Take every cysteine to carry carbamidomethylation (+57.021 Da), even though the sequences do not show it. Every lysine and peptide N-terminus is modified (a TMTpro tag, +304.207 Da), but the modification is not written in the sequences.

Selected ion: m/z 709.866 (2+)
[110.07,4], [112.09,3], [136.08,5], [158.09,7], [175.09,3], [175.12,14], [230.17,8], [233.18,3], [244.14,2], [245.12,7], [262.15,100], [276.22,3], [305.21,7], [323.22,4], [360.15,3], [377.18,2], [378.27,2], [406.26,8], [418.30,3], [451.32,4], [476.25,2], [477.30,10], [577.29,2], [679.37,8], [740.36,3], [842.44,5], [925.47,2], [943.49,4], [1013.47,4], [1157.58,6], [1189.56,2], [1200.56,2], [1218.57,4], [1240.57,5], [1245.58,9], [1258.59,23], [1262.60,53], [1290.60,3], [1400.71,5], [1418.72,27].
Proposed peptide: TAW(+15.99)YTVDSR
Chance of being right: 0.90
Modifications: oxidation on W3; Molecular formula: C57[13C]7H96N14[15N]2O20; Calculated monoisotopic mass: 1417.7162 Da; From protein: Titin (TTN, A0A9F5I8Y1); Location: 29567-29575; Neutral mass: 1417.717 Da
Assignments: 262.15: y2, 1418.72: precursor, 175.12: y1, 477.30: b2, 679.37: b3, 406.26: b1, 305.21: intact tag, 158.09: y1-NH3, 245.12: y2-NH3, 1157.58: b7, 842.44: b4, 136.08: imm(Y), 1013.47: y8, 943.49: b5, 112.09: imm(R-NH3), 360.15: y3-NH3, 740.36: y6, 577.29: y5, 377.18: y3, 378.27: a1, 244.14: y2-H2O, 925.47: b5-H2O, 476.25: y4

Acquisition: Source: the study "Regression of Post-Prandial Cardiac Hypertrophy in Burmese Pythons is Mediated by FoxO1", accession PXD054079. Derived from Python bivittatus. Conditions of this sample: material: heart ventricle tissue; mixed: pooled feeding timepoints (TMT multiplex). Peptides were produced with trypsin as the protease. The data come from Q Exactive HF-X. Peaks come from MaxQuant's processed lists, in which most multiply charged fragments are given as 1+.